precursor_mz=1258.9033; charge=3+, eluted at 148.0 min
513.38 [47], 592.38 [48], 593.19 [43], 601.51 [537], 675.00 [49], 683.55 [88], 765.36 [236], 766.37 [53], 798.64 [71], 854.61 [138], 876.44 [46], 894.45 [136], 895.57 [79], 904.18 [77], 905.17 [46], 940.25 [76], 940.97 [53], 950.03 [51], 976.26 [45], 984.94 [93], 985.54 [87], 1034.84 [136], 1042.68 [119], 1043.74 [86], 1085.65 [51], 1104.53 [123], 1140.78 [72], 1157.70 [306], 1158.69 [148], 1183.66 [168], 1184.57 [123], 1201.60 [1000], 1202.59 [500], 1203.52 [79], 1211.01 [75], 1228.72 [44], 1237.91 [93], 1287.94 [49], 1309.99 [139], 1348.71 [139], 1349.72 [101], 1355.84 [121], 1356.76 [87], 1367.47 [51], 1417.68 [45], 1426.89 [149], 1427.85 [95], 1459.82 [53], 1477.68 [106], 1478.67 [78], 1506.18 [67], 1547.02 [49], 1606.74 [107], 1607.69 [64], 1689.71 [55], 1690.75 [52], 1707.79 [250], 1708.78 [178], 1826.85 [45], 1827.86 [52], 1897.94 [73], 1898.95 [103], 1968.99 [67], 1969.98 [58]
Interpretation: (tmt)-LGLGIDEDDPTAD(-h2o)DTSAAVTEEM(ox)PPLEGDDDTSR (prob. 25%); alternatively (tmt)-LGLGIDEDDPTADD(-h2o)TSAAVTEEM(ox)PPLEGDDDTSR (prob. 25%); alternatively (tmt)-LGLGIDEDDPTADDT(-h2o)SAAVTEEM(ox)PPLEGDDDTSR (prob. 20%); alternatively (tmt)-LGLGIDEDDPTADDTS(-h2o)AAVTEEM(ox)PPLEGDDDTSR (prob. 15%)
Protein match: Heat shock protein HSP 90-alpha (HSP90AA1, P07900); Precursor neutral mass: 3773.688 Da
Fragment matches for the leading candidate:
513.38	b3
601.51	y11^2
675.00	y12^2
683.55	b5
765.36	y7
766.37	y7 isotope
798.64	b6
854.61	y15^2
876.44	y8-18
894.45	y8
895.57	y8 isotope
904.18	y16^2
976.26	b18-18^2
984.94	b18^2
1034.84	b19^2
1042.68	b8
1043.74	b8 isotope
1104.53	y10
1157.70	b9
1158.69	b9 isotope
1183.66	y11-18
1201.60	y11
1202.59	y11 isotope
1287.94	b23^2
1309.99	y25^2
1348.71	y12
1349.72	y12 isotope
1355.84	b11
1356.76	b11 isotope
1426.89	b12
1427.85	b12 isotope
1477.68	y13
1478.67	y13 isotope
1606.74	y14
1607.69	y14 isotope
1689.71	y15-18
1707.79	y15
1708.78	y15 isotope
1826.85	b16
1827.86	b16 isotope
1897.94	b17
1898.95	b17 isotope
1968.99	b18
1969.98	b18 isotope

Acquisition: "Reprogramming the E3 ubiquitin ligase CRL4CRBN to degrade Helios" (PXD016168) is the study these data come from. The analysed material came from Homo sapiens. Conditions of this sample: run type: fraction series; strain: Jurkat; material: cells; health: T-cell acute lymphoblastic leukemia cell line; time: 4 hours; tmt channels: vehicle (DMSO) x3, ALV1 1 µM, ALV2 1 µM; fraction: 11. Proteins were cut into peptides with trypsin. Acquisition: CID on Orbitrap Fusion Lumos. Fragments were measured at unit resolution, so match them within 0.5 m/z.